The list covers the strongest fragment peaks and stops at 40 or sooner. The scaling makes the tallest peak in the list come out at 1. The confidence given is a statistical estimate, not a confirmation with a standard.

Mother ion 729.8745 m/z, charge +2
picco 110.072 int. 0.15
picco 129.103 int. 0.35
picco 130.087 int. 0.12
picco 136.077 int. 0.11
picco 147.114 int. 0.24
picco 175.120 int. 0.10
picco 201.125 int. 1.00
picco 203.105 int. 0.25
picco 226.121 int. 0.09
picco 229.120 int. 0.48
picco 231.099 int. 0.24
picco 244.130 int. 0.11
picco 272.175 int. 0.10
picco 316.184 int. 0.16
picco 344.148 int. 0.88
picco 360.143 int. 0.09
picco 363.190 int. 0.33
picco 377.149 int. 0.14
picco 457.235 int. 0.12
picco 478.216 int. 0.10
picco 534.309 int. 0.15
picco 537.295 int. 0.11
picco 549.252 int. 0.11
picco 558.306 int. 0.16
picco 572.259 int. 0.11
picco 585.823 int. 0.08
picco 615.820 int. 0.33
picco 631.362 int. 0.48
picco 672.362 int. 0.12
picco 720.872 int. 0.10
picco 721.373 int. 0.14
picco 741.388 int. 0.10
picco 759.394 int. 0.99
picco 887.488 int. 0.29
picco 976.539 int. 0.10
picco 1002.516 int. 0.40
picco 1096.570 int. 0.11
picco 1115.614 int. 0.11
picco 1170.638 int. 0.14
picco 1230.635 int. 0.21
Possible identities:
1) DIDLDKPLADSEK - 99%
Modifications: none | Bonds covered: 10 of 12 | Residues the ladder does not order: P7-L8, S11-E12
Labelled peaks:
y1-H2O 129.103
y1-NH3 130.087
y1 147.114
a2 201.125
b2 229.120
internal-DK 244.130
b3 344.148
y3 363.190
b4 457.235
y4 478.216
y5 549.252
y10(2+) 558.306
b5 572.259
y11(2+) 615.820
y12(2+) 672.362
p-H2O(2+) 720.872
p-H2O(2+) iso1 721.373
y7-H2O 741.388
y7 759.394
y8 887.488
y9 1002.516
b10 1096.570
y10 1115.614
y11 1230.635

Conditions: Derived from Homo sapiens. Acquired with HCD fragmentation.